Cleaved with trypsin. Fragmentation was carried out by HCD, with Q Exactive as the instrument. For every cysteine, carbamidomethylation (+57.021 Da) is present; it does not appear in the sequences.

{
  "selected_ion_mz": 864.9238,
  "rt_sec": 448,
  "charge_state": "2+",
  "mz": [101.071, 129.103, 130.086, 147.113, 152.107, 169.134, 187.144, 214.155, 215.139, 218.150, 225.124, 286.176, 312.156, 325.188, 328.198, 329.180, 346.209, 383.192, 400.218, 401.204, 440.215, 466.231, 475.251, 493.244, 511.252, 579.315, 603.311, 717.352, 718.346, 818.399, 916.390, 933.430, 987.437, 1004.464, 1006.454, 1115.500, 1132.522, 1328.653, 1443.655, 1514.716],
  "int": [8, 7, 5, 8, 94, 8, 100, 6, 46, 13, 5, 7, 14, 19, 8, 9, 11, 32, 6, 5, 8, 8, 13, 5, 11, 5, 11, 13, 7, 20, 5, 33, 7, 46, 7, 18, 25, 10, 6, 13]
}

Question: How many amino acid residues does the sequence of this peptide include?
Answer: It contains 15 residues.

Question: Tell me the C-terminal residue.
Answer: K (lysine).

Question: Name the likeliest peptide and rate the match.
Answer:
1. TIADK[Crotonyl]QADTNQEQAK	99%

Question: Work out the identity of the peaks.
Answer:
- immonium Q, 101.071
- y1-H2O, 129.103
- y1-NH3, 130.086
- y1, 147.113
- a2, 187.144
- b2, 215.139
- y2, 218.150
- b3, 286.176
- int(DK[Crotonyl]), 312.156
- int(K[Crotonyl]Q), 325.188
- y3-H2O, 328.198
- y3-NH3, 329.180
- y3, 346.209
- b4-H2O, 383.192
- b4, 401.204
- int(DK[Crotonyl]Q), 440.215
- y4, 475.251
- int(ADK[Crotonyl]Q), 511.252
- b5-H2O, 579.315
- y5, 603.311
- y6, 717.352
- y7, 818.399
- y8, 933.430
- y9-NH3, 987.437
- y9, 1004.464
- y10-NH3, 1115.500
- y10, 1132.522
- y11, 1328.653
- y13, 1514.716